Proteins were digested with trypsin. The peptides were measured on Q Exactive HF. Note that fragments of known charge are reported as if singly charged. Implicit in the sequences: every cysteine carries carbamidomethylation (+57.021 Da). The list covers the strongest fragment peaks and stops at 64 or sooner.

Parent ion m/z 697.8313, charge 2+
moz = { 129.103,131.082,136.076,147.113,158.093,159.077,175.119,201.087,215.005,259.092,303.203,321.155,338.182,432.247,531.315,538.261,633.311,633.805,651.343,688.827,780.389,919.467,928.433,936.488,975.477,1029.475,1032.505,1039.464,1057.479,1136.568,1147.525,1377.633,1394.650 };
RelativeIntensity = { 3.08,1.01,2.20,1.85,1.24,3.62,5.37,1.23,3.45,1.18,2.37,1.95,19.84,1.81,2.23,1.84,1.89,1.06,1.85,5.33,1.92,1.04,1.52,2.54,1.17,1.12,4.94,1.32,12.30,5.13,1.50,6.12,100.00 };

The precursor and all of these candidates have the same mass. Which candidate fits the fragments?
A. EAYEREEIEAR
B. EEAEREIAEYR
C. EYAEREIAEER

(B)
In terms of matched b and y ions, the counts are 3 for A, 11 for B and 2 for C.

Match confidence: 99%
Peak assignments:
175.119,y1
338.182,y2
538.261,y4
651.343,y5
780.389,y6
936.488,y7
1136.568,y9
633.311,y10++
259.092,b2
928.433,b8
1057.479,b9
158.093,y1-NH3
321.155,y2-NH3
919.467,y7-NH3
1039.464,b9-H2O
688.827,precursor-H2O++
1394.650,precursor
136.076,imm Y